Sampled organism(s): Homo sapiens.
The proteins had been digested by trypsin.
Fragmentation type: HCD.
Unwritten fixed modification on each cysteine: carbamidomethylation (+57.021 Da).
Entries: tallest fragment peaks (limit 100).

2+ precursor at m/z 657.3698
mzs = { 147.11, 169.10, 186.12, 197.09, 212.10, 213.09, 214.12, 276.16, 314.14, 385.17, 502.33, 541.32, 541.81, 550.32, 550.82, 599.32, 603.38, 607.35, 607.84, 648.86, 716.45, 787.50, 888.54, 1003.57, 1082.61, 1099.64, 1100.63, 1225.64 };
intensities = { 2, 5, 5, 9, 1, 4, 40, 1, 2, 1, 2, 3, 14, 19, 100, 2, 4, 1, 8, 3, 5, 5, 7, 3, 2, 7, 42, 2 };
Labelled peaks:
m/z 147.11: y1
m/z 276.16: y2
m/z 502.33: y4
m/z 603.38: y5
m/z 716.45: y6
m/z 787.50: y7
m/z 888.54: y8
m/z 1003.57: y9
m/z 1100.63: y10
m/z 550.82: y10^2+
m/z 607.84: y11^2+
m/z 214.12: b2
m/z 1082.61: y10-H2O
m/z 541.81: y10-H2O^2+
m/z 599.32: y11-NH3^2+
m/z 197.09: b2-NH3
m/z 186.12: a2
m/z 648.86: p-NH3^2+
m/z 212.10: int NP
m/z 213.09: int PN(deam)
m/z 314.14: int PN(deam)T
m/z 385.17: int PN(deam)TA
Sequence: VNPN(deam)TALTLLEK
Conf.: secure
Mods: deamidation on N4
Formula: C58H100N14O20
Calculated monoisotopic mass: 1312.7238 Da
Backbone bonds with an ion: 10 of 11
Protein match: Exocyst complex component 6 (EXOC6, Q8TAG9)
Residues: 750-761
Order not fixed by the main ion series: none